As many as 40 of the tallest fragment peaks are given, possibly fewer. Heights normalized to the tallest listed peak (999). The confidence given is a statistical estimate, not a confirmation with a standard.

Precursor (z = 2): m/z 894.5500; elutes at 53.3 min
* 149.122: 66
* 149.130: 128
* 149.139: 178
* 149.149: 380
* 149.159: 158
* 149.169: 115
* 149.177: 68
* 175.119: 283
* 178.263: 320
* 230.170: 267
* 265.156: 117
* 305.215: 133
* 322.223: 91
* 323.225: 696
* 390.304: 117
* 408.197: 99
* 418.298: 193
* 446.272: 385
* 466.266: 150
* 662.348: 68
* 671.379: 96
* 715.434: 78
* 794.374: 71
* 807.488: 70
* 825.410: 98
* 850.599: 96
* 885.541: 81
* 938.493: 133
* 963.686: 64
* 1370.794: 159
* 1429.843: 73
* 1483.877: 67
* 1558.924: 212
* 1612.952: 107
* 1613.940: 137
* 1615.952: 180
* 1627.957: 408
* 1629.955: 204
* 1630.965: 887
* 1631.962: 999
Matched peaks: y1 175.119, y4 446.272, y6 662.348, y7 825.410, y8 938.493, y9 1370.794, b1 418.298, b2 850.599, b3 963.686, b7 1429.843, b7(2+) 715.434, b9(2+) 807.488, a1 390.304, precursor-H2O(2+) 885.541, whole tag 305.215
Candidates: {"[TMTpro]-IK[TMTpro]LYSESLAR": "firm"}
Error: +2.9 ppm; Backbone bonds with an ion: 7 of 9; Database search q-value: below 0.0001; Precursor neutral mass: 1787.085 Da

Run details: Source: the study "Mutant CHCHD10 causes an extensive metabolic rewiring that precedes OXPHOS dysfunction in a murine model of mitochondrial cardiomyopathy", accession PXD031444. Species: Mus musculus. The sample: material: heart. The proteins were cleaved with trypsin. Instrument = Orbitrap Fusion Lumos; fragmentation = HCD.